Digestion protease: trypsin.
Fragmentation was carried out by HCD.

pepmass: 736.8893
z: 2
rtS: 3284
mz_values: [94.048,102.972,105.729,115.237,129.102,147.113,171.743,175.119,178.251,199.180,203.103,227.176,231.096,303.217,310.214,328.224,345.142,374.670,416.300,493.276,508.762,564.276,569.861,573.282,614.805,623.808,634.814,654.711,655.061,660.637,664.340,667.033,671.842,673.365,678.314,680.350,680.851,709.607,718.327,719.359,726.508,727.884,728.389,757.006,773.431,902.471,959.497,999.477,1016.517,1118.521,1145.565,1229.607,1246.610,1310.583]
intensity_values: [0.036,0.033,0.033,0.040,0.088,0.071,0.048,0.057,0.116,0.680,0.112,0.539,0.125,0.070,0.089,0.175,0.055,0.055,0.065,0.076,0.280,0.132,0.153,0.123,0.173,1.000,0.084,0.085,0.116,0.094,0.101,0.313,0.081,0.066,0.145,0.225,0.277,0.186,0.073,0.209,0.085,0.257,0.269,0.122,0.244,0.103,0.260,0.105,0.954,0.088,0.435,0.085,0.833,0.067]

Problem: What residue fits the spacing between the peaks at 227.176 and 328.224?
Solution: Observed difference: 101.048. Matching residue: threonine (T). Residue mass: 101.048.

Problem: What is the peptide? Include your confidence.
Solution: LLTEGGENENLRK
Conf.: secure, 99%

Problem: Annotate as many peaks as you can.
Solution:
- 147.113: y1
- 303.217: y2
- 416.300: y3
- 773.431: y6
- 902.471: y7
- 959.497: y8
- 1016.517: y9
- 508.762: y9++
- 1145.565: y10
- 573.282: y10++
- 1246.610: y11
- 623.808: y11++
- 680.350: y12++
- 227.176: b2
- 328.224: b3
- 129.102: y1-H2O
- 564.276: y10-H2O++
- 614.805: y11-H2O++
- 671.842: y12-NH3++
- 310.214: b3-H2O
- 199.180: a2
- 727.884: precursor-H2O++
- 203.103: internal-TE-CO
- 231.096: internal-TE
- 345.142: internal-TEGG
- 680.851: y12++ M+1
- 728.389: precursor-H2O++ M+1

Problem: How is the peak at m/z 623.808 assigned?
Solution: m/z 623.808 is identified as y11++, representing the last 11 residues (TEGGENENLRK), charge 2+.

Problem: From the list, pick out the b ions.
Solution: b2 and b3.

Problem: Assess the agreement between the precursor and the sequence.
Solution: Error in ppm: +0.7 (calculated m/z 736.8888).

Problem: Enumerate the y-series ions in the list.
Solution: y1, y2, y3, y6, y7, y8, y9, y10, y11 and y12.